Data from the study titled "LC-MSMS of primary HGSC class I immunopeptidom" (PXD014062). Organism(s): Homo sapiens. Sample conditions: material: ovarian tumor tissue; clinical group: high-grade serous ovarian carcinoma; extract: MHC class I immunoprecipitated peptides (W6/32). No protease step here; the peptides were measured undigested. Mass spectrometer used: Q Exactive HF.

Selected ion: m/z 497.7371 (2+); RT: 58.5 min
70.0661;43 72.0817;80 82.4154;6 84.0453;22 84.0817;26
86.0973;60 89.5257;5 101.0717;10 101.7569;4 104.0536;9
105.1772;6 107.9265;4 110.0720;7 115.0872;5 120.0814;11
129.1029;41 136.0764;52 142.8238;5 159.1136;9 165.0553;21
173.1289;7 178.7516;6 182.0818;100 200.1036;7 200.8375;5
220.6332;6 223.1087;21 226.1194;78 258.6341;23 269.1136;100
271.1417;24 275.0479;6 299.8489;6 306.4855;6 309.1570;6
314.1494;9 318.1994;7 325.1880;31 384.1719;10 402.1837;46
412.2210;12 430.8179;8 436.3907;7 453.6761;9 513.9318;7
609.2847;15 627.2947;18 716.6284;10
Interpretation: QAAMPQVSY (almost certain, 99%)
Calculated mass: 993.4590 Da | Mass error: +0.7 ppm | Explained intensity: 65% | Cleavages seen: 6 of 8 | Species: Homo sapiens | Order not shown by the fragments: Q1-A2, P5-Q6
Peak identities:
* 70.0661 = imm P
* 72.0817 = imm V
* 84.0453 = imm Q-NH3
* 101.0717 = a1
* 104.0536 = imm M
* 136.0764 = imm Y
* 182.0818 = y1
* 200.1036 = b2
* 226.1194 = int(PQ)
* 269.1136 = y2
* 271.1417 = b3
* 325.1880 = int(PQV)
* 384.1719 = b4-H2O
* 402.1837 = b4
* 412.2210 = int(PQVS)
* 609.2847 = b6-H2O
* 627.2947 = b6